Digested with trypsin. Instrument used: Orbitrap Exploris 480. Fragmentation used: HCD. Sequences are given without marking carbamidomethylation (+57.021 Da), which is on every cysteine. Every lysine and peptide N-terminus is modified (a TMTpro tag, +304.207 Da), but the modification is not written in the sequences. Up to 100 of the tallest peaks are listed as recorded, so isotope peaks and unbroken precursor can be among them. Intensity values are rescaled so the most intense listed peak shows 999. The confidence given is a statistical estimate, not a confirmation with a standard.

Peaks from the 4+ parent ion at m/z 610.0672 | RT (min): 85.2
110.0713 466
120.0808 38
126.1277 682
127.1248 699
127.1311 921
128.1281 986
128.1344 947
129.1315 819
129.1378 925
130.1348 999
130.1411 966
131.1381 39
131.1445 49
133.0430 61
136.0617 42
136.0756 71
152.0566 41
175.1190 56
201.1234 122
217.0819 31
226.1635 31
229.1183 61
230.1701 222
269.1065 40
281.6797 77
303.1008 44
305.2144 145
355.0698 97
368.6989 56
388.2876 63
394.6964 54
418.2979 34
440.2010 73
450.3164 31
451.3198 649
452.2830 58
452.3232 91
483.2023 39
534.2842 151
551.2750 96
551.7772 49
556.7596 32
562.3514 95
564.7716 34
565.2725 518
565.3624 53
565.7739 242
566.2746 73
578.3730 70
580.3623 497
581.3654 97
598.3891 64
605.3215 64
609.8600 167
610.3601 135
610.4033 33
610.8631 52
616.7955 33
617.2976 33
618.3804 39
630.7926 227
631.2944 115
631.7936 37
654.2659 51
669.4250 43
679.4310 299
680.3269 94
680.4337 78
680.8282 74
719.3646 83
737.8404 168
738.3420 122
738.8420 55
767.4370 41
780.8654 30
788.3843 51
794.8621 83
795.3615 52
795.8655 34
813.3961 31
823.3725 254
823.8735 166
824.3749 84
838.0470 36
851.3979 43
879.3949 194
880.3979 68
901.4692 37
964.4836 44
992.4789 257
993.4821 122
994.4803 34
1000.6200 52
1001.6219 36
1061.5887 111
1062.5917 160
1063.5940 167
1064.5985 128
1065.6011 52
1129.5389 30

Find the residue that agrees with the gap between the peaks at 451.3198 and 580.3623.
The step is 129.0425; glutamate (E) has residue mass 129.0426 and matches it.

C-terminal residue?
Lysine, written K.

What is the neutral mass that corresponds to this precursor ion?
That works out to 2436.240 Da: (m/z − 1.00728) × 4.

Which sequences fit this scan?
NDANCIHMVDNGIVEK
Confidence: very high, 99%

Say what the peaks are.
130.1348	tag reporter
128.1281	tag reporter
130.1411	tag reporter
128.1344	tag reporter
129.1378	tag reporter
127.1311	tag reporter
129.1315	tag reporter
127.1248	tag reporter
126.1277	tag reporter
451.3198	y1+
565.2725	b7++
580.3623	y2+
110.0713	H immonium
679.4310	y3+
992.4789	b6+
823.3725	b12++
565.7739	b7++ 13C
630.7926	b8++
879.3949	b5+
737.8404	b10++
823.8735	b12++ 13C
534.2842	b2+
305.2144	tag ion
993.4821	b6+ 13C
738.3420	b10++ 13C
201.1234	internal VE-CO
631.2944	b8++ 13C
1061.5887	y7-NH3+
581.3654	y2+ 13C
562.3514	y2-H2O+
680.3269	b9++
452.3232	y1+ 13C
824.3749	b12++ 13C2
719.3646	b4+
794.8621	b11++
680.4337	y3+ 13C
281.6797	y2-H2O++
680.8282	b9++ 13C
566.2746	b7++ 13C2
880.3979	b5+ 13C
605.3215	b3+
133.0430	C(cam) immonium
229.1183	internal VE
738.8420	b10++ 13C2
795.3615	b11++ 13C
131.1445	tag reporter
964.4836	a6+
851.3979	a5+
269.1065	internal HM
483.2023	internal HMVD
131.1381	tag reporter
631.7936	b8++ 13C2
994.4803	b6+ 13C2
795.8655	b11++ 13C2
556.7596	b7-NH3++
226.1635	y1++
1129.5389	b7+

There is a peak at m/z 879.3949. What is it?
For m/z 879.3949, the assignment is b5+: the first 5 residues (NDANC), charge 1+.

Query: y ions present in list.
y1, y2 and y3.

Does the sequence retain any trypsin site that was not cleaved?
None.

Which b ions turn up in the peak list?
b2, b3, b4, b5, b6, b7, b8, b9, b10, b11 and b12.